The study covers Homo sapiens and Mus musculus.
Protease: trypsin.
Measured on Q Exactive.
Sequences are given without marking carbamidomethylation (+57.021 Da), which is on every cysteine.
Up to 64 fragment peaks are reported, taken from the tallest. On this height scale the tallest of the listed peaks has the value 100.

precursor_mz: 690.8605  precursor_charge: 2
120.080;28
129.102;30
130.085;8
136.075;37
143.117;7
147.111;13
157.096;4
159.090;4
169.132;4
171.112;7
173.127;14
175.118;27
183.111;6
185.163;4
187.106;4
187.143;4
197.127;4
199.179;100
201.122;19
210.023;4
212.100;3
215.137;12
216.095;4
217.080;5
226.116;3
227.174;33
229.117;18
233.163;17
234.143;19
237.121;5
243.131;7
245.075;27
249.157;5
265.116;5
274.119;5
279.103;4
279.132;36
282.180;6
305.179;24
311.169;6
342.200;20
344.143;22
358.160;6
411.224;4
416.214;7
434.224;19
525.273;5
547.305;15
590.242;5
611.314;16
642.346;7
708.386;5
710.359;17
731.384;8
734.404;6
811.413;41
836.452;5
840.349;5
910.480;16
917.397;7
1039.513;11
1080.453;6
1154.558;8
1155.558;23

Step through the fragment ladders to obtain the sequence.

A neutral mass of 1379.706 Da follows from the precursor at m/z 690.8605 with charge 2+.

Reading the y ions from the C-terminus, with water plus a proton (19.018) as the start:
y1 147.111: +128.093 = K
y2 234.143: +87.032 = S
y3 305.179: +71.036 = A
y4 434.224: +129.045 = E
y5 547.305: +113.081 = L/I
y6 710.359: +163.054 = Y
y7 811.413: +101.054 = T
y8 910.480: +99.067 = V
y9 1039.513: +129.033 = E
y10 1154.558: +115.045 = D
Step from the last y ion to MH+: 226.16 = a gap consistent with L/I + L/I

Take a proton (1.007) as the start and read the b series from the N-terminus:
b2 227.174: +226.167 = a gap consistent with L/I + L/I
b3 342.200: +115.026 = D

These steps get as far as <gap 226.167>DEVTYLEASK, leaving the gaps open. L stands for leucine or isoleucine, which have the same mass.

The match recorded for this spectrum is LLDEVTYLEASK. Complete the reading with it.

226.167 = LL (calculated 226.168)
The peptide's calculated mass is 1379.718 Da.

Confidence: 90%
Ion assignments:
129.102	y1-H2O
130.085	y1-NH3
136.075	imm Y
147.111	y1
173.127	int(VT-CO)
183.111	int(VT-H2O)
199.179	a2
201.122	int(VT)
215.137	int(LE-CO)
217.080	int(DE-CO)
227.174	b2
229.117	int(LD)
234.143	y2
237.121	int(TY-CO)
243.131	int(LE)
245.075	int(DE)
265.116	int(TY)
305.179	y3
342.200	b3
344.143	int(DEV)
358.160	int(LDE)
416.214	y4-H2O
434.224	y4
547.305	y5
710.359	y6
811.413	y7
910.480	y8
1039.513	y9
1154.558	y10